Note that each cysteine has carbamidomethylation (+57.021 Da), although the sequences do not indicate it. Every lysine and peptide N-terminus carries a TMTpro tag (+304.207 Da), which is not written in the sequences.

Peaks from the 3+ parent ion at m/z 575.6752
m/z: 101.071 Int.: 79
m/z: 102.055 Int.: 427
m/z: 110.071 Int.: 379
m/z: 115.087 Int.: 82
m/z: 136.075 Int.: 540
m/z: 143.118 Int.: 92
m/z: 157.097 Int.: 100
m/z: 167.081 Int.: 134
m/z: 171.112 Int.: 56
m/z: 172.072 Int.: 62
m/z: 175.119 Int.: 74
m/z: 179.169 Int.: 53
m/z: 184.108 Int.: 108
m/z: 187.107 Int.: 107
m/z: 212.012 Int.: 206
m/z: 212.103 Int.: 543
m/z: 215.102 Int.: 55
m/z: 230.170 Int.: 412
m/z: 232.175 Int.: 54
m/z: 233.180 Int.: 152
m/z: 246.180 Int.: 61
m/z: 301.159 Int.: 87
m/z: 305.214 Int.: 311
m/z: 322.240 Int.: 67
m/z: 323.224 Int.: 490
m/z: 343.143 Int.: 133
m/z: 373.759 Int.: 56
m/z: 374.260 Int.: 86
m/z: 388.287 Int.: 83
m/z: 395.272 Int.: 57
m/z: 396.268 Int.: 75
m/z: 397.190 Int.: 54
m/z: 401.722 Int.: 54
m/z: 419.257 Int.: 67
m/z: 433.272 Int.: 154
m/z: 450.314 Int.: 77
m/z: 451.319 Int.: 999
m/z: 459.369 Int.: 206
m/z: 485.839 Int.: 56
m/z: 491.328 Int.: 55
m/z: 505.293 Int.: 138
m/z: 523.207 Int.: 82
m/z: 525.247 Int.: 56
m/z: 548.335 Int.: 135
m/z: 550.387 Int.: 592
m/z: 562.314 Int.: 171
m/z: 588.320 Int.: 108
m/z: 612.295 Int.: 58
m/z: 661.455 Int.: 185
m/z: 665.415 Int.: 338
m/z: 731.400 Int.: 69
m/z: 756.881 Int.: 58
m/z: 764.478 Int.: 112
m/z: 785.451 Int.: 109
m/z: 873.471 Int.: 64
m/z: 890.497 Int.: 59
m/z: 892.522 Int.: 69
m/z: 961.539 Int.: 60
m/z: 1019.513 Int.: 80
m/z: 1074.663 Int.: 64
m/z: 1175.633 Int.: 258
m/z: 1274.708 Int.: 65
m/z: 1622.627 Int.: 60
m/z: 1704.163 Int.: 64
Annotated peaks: 451.319 y1 +K, 550.387 y2 +V, 665.415 y3 +D, 764.478 y4 +V, 890.497 b6, 961.539 b7 +A, 1175.633 b9 +VD, 588.320 b9++, 1274.708 b10 +V, 731.400 b4-NH3, 401.722 b5-NH3++, 873.471 b6-NH3, 102.055 imm E, 305.214 whole tag
Peptide call: SREAAAAVDVK
Probability: 0.95
Formula: C62[13C]14H131N17[15N]4O23
Precursor mass error: -2.3 ppm
Matched intensity: 35%
Bond coverage: 5 of 10
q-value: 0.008
From protein: Disco-interacting protein 2 homolog B (DIP2B, Q9P265)
Organism: Homo sapiens
Precursor neutral mass: 1724.004 Da

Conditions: The biological source of the sample is Homo sapiens. Urea lysis, reduction/alkylation, Lys-C digestion, TMTpro 16-plex labelling, pooling, high-pH reversed-phase fractionation into 24 concatenated fractions; nanoLC C18 120-min gradient, Q Exactive HF-X, top-20 DDA. Conditions of this sample: run type: fraction series; extract: whole proteome (no phospho-enrichment); tmt channels: vehicle (DMSO) or ALK inhibitor (AL1), monoculture or coculture with fibroblasts, 4 replicates each; fraction: 11. The spectra were recorded with HCD fragmentation.